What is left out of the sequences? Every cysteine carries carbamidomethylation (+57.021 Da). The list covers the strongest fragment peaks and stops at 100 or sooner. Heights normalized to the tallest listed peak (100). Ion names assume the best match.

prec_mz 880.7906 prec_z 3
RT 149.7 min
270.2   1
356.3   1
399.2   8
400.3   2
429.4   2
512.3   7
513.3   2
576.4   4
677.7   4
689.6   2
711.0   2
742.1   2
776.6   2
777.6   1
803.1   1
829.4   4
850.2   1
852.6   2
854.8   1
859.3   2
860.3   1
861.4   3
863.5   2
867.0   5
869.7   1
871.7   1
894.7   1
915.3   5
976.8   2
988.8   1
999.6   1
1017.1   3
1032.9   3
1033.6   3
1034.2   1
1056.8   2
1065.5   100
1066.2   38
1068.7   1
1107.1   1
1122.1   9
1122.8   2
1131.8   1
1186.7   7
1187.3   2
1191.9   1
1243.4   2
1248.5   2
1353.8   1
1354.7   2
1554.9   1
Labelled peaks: 399.2 (b3); 400.3 (b3 M+1); 429.4 (y4); 512.3 (b4); 513.3 (b4 M+1); 576.4 (y5); 677.7 (y12^2); 852.6 (y7); 1032.9 (b18^2)
Shortlist:
  [+43.0058]-LIEIPGFSCVKPEGAFYLFPNAK, probability 40%
  none of these, probability 60%

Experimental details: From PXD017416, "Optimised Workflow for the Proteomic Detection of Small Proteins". The sample was sourced from Bacillus subtilis subsp. subtilis str. 168. Experimental condition: strain: 168 trp+; material: cells; extract: Lys-C digest; method: LTQ Orbitrap Elite, CID. Fragmentation by CID. Fragment m/z values are accurate only to about 0.5.